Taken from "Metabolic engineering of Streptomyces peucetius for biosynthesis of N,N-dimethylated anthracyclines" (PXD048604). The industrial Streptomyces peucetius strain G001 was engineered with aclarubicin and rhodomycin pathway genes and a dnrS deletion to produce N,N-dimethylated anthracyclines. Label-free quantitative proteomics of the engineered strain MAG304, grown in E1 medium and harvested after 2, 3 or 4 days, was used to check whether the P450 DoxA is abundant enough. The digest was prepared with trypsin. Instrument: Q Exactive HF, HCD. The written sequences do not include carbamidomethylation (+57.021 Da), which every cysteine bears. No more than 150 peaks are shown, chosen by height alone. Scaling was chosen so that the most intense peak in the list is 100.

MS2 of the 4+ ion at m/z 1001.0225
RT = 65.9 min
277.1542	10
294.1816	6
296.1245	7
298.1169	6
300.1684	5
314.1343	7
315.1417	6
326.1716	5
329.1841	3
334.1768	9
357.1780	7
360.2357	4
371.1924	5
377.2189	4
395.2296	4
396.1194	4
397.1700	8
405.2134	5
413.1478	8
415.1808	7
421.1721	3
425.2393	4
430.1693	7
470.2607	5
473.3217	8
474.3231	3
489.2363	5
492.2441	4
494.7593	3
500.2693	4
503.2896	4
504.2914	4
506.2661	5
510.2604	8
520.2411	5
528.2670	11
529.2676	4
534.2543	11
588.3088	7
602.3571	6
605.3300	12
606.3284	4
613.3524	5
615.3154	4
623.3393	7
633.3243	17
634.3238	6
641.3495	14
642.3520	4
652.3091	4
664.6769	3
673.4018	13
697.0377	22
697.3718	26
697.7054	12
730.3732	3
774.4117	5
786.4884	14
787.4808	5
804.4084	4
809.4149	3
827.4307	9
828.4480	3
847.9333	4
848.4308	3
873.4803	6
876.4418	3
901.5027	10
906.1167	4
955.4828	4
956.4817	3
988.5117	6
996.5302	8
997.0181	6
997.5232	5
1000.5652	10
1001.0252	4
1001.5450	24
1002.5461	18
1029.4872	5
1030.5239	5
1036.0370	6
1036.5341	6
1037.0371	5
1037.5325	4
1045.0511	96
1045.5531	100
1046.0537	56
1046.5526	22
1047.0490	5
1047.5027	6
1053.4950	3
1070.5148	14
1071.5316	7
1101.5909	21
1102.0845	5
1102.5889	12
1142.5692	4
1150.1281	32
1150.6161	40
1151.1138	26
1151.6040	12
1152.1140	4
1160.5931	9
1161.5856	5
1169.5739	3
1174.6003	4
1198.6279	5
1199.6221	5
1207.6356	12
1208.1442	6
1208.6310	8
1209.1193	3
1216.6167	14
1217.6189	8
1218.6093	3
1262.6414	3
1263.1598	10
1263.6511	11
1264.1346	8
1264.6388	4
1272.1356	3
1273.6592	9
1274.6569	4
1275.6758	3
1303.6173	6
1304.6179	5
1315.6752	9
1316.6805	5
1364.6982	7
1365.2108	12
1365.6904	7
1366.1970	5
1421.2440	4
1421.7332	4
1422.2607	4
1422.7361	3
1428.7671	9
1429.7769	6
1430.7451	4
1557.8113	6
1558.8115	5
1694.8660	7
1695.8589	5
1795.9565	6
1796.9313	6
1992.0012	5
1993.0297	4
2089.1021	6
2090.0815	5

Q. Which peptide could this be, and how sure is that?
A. YLGAEVPSETLLWQDPLPPVTHELVDAEDIAELKGR
Estimated probability: 0.99

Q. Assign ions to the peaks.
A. 1045.55 y19++ 13C; 1045.05 y19++; 1046.05 y19++ 13C2; 1150.13 y21++; 697.37 y19+++ 13C; 1046.55 y19++ 13C3; 697.04 y19+++; 1101.59 y10; 633.32 b6; 641.35 int PSETLL; 786.49 y7; 1216.62 y11; 673.40 y6; 697.71 y19+++ 13C2; 605.33 a6; 1207.64 y22++; 1102.59 y10 13C; 1365.21 y24++ 13C; 1263.65 y23-NH3++ 13C; 528.27 int PSETL; 534.25 b5; 277.15 b2; 1263.16 y23-NH3++; 901.50 y8; 334.18 b3; 1315.68 y12; 1273.66 b12; 1160.59 b11; 1428.77 y13; 996.53 y18++; 473.32 y4; 1217.62 y11 13C; 357.18 int GAEV; 314.13 int PSE; 415.18 int PSET; 1694.87 y15; 296.12 int PSE-H2O; 430.17 int WQD; 1364.70 y24++; 2089.10 y19; 294.18 int PPV; 1429.78 y13 13C; 1208.14 y22++ 13C; 1557.81 y14; 1036.53 y19-H2O++ 13C; 602.36 y5; 634.32 b6 13C; 1047.50 b10; 1036.04 y19-H2O++; 1695.86 y15 13C; 300.17 int LW; 1558.81 y14 13C; 1198.63 y11-H2O; 371.19 int LGAE; 1199.62 y11-H2O 13C; 405.21 b4; 1029.49 b10-H2O; 1316.68 y12 13C; 326.17 int EVP; 1037.04 y19-H2O++ 13C2; 1001.03 p++++; 1142.57 b11-H2O; 395.23 int PPVT; 642.35 int PSETLL 13C; 1037.53 y19-H2O++ 13C3; 377.22 a4; 615.32 b6-H2O; 1993.03 b18-NH3; 1274.66 b12 13C; 529.27 int PSETL 13C; 606.33 a6 13C; 1421.24 y25++; 360.24 y3; 847.93 y15++; 1262.64 y23-H2O++; 664.68 y18+++; 474.32 y4 13C; 730.37 b7; 848.43 y15++ 13C